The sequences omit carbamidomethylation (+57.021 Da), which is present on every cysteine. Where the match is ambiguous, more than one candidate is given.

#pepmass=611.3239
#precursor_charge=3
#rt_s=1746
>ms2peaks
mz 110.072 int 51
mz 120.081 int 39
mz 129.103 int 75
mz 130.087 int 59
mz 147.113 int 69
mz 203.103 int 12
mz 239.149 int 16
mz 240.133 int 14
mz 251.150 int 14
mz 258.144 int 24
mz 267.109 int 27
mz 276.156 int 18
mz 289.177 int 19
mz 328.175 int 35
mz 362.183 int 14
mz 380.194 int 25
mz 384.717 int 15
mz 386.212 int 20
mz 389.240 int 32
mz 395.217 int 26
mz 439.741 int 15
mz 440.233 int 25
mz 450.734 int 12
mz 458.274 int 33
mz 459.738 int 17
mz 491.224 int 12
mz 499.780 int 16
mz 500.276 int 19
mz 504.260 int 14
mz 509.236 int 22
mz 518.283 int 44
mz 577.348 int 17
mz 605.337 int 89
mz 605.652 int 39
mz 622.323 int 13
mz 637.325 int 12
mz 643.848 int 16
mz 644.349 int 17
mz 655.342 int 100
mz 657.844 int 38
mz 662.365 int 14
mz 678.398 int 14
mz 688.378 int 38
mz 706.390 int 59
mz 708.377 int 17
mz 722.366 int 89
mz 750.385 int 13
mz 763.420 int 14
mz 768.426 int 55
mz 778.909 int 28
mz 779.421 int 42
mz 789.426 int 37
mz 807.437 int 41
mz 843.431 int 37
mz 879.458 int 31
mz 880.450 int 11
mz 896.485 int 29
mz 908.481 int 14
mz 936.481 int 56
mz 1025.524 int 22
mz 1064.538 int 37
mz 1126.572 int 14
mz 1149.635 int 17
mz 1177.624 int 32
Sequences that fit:
1. VRTTFTTEQLHELEK (prob. 0.99)
Formula: C80H130N22O27; Mass error: +1.3 ppm
Interpreted peaks: {"110.072": "immonium H", "120.081": "b2-NH3++", "129.103": "y1-H2O", "130.087": "y1-NH3", "147.113": "y1", "203.103": "int TT", "239.149": "b2-NH3", "251.150": "int LH", "258.144": "y2-H2O", "267.109": "int HE", "276.156": "y2", "328.175": "y5++", "362.183": "int LHE-H2O", "380.194": "int LHE", "384.717": "y6++", "389.240": "y3", "395.217": "b7-H2O++", "439.741": "y7-H2O++", "440.233": "y7-NH3++", "458.274": "b4", "459.738": "b8-H2O++", "500.276": "y4-H2O", "504.260": "y8-H2O++", "509.236": "int HELE", "518.283": "y4", "577.348": "a5", "605.337": "b5", "605.652": "precursor-NH3+++", "655.342": "y5", "657.844": "b11++", "678.398": "a6", "688.378": "b6-H2O", "706.390": "b6", "722.366": "b12++", "768.426": "y6", "778.909": "b13++", "789.426": "b7-H2O", "807.437": "b7", "843.431": "b14++", "879.458": "y7-NH3", "896.485": "y7", "908.481": "a8", "936.481": "b8", "1025.524": "y8", "1064.538": "b9", "1126.572": "y9", "1149.635": "a10", "1177.624": "b10"}

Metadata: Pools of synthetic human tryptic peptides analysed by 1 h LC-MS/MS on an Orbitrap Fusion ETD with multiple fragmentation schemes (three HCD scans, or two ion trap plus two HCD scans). Recorded for this sample: run type: standard. Spectra were acquired by HCD fragmentation. Source: synthetic peptides.